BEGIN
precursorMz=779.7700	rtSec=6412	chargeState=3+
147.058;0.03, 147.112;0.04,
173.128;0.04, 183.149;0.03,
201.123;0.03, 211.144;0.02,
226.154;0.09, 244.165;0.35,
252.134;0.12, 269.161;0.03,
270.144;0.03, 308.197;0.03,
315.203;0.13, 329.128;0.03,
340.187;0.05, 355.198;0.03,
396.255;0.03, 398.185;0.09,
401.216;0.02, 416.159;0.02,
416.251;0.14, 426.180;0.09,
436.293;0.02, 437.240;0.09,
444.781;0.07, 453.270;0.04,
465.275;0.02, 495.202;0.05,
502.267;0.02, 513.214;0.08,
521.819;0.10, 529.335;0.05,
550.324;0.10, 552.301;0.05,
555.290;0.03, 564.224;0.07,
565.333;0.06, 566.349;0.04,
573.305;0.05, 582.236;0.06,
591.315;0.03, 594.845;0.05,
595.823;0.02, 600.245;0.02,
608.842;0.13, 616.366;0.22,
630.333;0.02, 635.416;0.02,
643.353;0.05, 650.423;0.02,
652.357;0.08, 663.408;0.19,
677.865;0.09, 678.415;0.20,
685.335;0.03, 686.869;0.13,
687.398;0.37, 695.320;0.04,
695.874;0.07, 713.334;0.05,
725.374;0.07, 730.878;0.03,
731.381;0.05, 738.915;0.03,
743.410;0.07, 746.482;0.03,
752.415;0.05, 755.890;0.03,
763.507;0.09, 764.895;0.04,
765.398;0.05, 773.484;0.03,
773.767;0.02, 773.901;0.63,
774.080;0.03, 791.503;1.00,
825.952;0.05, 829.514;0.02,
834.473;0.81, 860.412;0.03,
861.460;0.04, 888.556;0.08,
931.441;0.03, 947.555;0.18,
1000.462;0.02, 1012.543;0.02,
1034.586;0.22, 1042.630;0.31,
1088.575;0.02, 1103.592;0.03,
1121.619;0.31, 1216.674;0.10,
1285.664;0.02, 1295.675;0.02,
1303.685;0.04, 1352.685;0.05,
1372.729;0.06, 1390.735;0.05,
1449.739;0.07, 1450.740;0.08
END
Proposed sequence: no peptide assigned

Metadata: The sample is from Arabidopsis thaliana. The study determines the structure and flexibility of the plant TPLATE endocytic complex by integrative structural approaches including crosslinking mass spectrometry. Protein cleavage by trypsin.